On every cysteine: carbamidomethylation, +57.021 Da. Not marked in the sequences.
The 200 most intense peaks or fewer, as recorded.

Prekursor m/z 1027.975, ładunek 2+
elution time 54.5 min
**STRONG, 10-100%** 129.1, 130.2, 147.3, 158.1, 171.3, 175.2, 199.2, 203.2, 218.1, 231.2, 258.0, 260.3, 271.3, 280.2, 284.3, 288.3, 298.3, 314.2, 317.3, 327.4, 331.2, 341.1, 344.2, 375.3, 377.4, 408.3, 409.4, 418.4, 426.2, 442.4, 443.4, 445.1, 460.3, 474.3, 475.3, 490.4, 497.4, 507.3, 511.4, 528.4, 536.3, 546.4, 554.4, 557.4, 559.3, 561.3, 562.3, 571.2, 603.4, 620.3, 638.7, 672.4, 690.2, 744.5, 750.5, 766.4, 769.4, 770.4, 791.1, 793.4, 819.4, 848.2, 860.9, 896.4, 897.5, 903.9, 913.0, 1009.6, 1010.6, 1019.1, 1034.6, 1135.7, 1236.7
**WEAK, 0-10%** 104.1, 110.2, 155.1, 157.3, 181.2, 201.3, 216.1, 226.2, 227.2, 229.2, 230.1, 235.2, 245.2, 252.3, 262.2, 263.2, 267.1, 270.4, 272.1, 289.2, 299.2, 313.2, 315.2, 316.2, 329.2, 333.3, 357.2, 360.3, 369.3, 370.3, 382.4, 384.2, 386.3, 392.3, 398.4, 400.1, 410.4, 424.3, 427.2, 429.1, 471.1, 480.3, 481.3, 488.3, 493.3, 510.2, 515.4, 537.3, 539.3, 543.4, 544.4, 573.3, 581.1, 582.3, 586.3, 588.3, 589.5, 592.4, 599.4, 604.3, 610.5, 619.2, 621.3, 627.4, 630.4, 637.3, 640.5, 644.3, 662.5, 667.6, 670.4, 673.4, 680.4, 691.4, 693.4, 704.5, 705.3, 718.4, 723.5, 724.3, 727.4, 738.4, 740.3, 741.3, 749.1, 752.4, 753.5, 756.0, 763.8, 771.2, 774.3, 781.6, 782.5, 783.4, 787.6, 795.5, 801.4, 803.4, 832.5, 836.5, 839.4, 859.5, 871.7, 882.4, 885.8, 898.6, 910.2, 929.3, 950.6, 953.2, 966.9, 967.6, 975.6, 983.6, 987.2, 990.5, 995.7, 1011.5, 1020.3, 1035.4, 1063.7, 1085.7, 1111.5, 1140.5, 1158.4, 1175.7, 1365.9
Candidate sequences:
- MVEDSQETTHFGFQTVAK, high
Molecular formula: C89H135N23O31S | Theoretical neutral mass: 2053.9415 Da | Intensity explained: 27% | Residues the ladder does not order: M1-V2
Labelled peaks: imm. H (110.2) | y1-18 (129.1) | y1 (147.3) | a2 (203.2) | y2 (218.1) | b2 (231.2) | y3 (317.3) | b3 (360.3) | y4 (418.4) | b4 (475.3) | y5 (546.4) | b5 (562.3) | b6 (690.2) | y6 (693.4) | y7 (750.5) | y14^2 (791.1) | b7-18 (801.4) | b7 (819.4) | y8 (897.5) | y8 isotope (898.6) | y16^2 (913.0) | p-18^2 (1019.1) | y9 (1034.6) | y9 isotope (1035.4) | y10 (1135.7) | b10-18 (1140.5) | y11 (1236.7)

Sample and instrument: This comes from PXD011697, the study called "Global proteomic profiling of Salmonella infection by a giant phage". Organism of origin: Salmonella phage SPN3US. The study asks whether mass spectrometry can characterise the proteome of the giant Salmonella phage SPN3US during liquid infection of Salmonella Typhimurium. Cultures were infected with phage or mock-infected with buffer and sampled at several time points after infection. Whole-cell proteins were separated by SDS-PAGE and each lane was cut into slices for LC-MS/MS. Sample conditions: material: cells; medium: M9CA medium with glucose. The proteins were cleaved with trypsin. The spectra were recorded on Orbitrap Fusion Lumos. Fragment m/z values are accurate only to about 0.5.